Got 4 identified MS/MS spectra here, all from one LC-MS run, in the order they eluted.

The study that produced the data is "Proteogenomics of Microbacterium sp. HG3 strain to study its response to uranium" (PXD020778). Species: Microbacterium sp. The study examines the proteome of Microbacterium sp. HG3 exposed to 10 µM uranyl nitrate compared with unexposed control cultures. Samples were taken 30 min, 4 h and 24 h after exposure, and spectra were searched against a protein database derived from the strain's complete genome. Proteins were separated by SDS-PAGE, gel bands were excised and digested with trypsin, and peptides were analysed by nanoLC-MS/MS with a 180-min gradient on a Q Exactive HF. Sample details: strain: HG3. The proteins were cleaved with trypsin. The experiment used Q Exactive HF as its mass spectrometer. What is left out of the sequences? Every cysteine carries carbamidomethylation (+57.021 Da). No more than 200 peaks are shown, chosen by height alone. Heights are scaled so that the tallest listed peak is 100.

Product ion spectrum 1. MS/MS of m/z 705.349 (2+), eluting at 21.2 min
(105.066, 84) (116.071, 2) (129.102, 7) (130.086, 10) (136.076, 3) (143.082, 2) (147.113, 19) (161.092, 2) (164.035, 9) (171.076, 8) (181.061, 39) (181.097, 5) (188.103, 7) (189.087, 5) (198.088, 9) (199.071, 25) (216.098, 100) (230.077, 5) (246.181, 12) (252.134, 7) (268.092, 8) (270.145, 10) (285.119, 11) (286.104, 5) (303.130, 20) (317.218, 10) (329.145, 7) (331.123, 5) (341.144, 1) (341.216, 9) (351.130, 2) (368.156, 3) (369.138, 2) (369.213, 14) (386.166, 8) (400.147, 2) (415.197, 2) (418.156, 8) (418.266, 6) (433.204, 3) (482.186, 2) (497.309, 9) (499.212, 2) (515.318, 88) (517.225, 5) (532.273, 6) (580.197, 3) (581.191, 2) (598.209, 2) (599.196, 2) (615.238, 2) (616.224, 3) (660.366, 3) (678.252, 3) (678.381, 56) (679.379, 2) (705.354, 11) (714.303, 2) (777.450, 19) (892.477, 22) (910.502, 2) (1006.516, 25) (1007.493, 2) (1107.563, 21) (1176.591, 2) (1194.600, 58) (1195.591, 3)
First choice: SQSTNDVYPTAVK (near certain)
Identified fragments:
y1-H2O	129.102
y1-NH3	130.086
imm Y	136.076
y1	147.113
internal ST-CO	161.092
internal ST-H2O	171.076
a2	188.103
internal ST	189.087
b2-H2O	198.088
b2-NH3	199.071
b2	216.098
internal ND	230.077
y2	246.181
internal PTA-H2O	252.134
internal PTA	270.145
b3-H2O	285.119
b3-NH3	286.104
b3	303.130
y3	317.218
internal NDV	329.145
internal TND	331.123
internal PTAV	369.213
b4-H2O	386.166
internal STND	418.156
y4	418.266
internal YPTA	433.204
y5-H2O	497.309
y5	515.318
b6-H2O	615.238
b6-NH3	616.224
y6-H2O	660.366
y6	678.381
y6 iso1	679.379
b7-H2O	714.303
y7	777.450
y8	892.477
y9	1006.516
y10	1107.563
y11-H2O	1176.591
y11	1194.600

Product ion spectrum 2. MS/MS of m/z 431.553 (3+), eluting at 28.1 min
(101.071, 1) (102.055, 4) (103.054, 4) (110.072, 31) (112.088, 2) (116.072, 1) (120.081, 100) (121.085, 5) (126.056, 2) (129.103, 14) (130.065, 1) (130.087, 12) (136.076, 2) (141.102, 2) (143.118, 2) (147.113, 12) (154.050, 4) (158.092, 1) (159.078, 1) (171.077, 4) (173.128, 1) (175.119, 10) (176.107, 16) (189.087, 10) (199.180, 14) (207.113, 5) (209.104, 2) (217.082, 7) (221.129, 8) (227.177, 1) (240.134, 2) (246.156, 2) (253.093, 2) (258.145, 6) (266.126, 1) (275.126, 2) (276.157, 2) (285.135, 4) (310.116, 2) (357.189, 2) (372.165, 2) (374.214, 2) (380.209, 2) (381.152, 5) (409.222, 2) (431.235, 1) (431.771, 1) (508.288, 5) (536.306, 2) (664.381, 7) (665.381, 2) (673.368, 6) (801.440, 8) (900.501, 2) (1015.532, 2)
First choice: FTSFHHFLEK (very likely)
Identified fragments:
imm E	102.055
imm H	110.072
imm F	120.081
imm F iso1	121.085
y1-H2O	129.103
y1-NH3	130.087
y1	147.113
internal TS-H2O	171.077
internal TS	189.087
a2	221.129
y2-H2O	258.145
internal HH	275.126
y2	276.157
internal FH	285.135
internal SFH	372.165
y4	536.306
y5	673.368

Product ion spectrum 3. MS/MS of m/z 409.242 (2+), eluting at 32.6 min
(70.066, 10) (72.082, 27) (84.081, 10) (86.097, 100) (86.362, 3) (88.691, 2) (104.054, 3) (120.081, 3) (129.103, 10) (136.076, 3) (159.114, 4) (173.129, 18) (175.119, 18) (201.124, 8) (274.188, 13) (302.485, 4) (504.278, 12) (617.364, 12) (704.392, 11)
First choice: LSLTEVR (near certain)
Identified fragments:
imm V	72.082
imm L/I	86.097
a2	173.129
y1	175.119
b2	201.124
y2	274.188
y4	504.278
y5	617.364
y6	704.392

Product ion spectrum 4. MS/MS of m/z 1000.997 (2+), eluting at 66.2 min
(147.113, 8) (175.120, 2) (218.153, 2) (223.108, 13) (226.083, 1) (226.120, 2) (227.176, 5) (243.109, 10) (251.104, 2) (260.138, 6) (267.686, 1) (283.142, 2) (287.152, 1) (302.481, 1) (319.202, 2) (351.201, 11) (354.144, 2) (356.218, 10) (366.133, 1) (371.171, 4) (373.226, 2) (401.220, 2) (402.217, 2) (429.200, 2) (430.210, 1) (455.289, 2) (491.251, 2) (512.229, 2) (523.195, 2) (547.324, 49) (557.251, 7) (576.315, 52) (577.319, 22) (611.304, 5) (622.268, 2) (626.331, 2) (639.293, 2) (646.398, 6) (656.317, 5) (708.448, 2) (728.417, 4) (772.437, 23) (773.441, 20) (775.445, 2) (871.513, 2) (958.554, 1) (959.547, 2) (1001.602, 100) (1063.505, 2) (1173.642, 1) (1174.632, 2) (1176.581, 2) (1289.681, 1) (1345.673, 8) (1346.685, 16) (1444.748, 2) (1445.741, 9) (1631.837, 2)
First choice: GANQWVGDSQSVPVPQGFK (near certain)
Identified fragments:
y1	147.113
b3-NH3	226.083
internal PQ	226.120
b3	243.109
internal PQG	283.142
y3	351.201
b4-NH3	354.144
b4	371.171
internal PQGF	430.210
b5	557.251
y5	576.315
y5 iso1	577.319
internal PVPQGF	626.331
b6-NH3	639.293
b6	656.317
y7	772.437
y7 iso1	773.441
y8	871.513
y9	958.554
y11	1173.642
y13	1345.673
y14	1444.748